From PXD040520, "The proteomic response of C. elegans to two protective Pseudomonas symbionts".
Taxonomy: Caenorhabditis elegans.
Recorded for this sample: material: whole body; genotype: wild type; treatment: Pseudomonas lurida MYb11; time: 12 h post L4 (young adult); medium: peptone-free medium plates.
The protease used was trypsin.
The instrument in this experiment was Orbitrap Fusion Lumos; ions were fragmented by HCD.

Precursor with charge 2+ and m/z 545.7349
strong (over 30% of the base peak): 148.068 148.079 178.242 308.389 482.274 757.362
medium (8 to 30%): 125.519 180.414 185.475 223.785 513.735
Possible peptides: {"M[+15.9949]GEAWDHTK": "60%"}
Neutral mass: 1089.455 Da
Marked peaks: 757.362: y6, 513.735: prec-64^2